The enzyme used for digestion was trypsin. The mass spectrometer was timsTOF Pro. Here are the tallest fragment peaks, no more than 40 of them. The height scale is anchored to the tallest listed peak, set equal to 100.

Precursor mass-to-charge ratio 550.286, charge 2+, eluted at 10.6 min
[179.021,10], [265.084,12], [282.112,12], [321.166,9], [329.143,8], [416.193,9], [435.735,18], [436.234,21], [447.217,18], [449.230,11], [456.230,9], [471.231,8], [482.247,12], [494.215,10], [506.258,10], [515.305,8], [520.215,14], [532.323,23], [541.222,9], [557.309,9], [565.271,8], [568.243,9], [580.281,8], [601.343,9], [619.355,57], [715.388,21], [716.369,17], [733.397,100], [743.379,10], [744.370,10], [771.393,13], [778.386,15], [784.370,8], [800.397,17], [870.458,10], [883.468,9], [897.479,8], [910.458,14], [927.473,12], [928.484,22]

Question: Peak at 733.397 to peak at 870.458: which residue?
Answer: The distance between the peaks is 137.061, which fits the residue mass of histidine (H), 137.059.

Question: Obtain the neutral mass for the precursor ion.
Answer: Evaluating 2 × (m/z − 1.00728) gives 1098.557 Da.

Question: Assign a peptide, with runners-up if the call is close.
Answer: ATGHNSPLFR (99%)

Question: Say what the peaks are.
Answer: y7 2+ = 435.735, y9-NH3 2+ = 506.258, y4-NH3 = 515.305, y4 = 532.323, b6 = 568.243, y5-H2O = 601.343, y5 = 619.355, y6-H2O = 715.388, y6-NH3 = 716.369, y6 = 733.397, b8 = 778.386, y7 = 870.458, y8-NH3 = 910.458, y8 = 927.473